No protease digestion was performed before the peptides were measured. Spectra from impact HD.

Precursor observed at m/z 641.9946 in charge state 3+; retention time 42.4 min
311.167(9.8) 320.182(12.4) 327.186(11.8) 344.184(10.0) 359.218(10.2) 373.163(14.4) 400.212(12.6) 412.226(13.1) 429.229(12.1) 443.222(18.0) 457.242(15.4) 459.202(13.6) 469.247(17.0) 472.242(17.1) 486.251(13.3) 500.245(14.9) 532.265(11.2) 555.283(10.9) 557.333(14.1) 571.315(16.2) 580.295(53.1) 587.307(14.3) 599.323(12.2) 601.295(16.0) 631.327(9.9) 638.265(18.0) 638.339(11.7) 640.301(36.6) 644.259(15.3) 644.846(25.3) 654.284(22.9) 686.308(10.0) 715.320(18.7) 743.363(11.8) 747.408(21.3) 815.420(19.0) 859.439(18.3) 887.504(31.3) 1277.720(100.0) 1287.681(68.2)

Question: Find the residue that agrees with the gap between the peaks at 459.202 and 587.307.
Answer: The observed gap, 128.105, agrees with the residue mass of lysine (K), 128.095.

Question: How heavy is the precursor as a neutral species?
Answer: 1922.962 Da, obtained as 3 × (m/z − 1.00728).

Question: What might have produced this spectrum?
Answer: TIEDKLDTKHYPYIST [99%]

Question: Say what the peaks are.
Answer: 320.182 y3, 344.184 b3, 459.202 b4, 472.242 internal-DKLD, 555.283 y9^2, 580.295 y5, 587.307 b5, 743.363 y6, 815.420 b7, 859.439 b14^2

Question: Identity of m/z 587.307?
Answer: Identity of m/z 587.307: b5 - the first 5 residues (TIEDK), charge 1+.

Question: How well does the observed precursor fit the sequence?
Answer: Taking 641.9948 as the calculated m/z, the error equals -0.3 ppm.

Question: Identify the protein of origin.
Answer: Syntaxin-binding protein 1 (Cadr_000016270, A0A5N4EAD4), residues 476 to 491.

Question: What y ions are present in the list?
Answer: y3, y5, y6 and y9.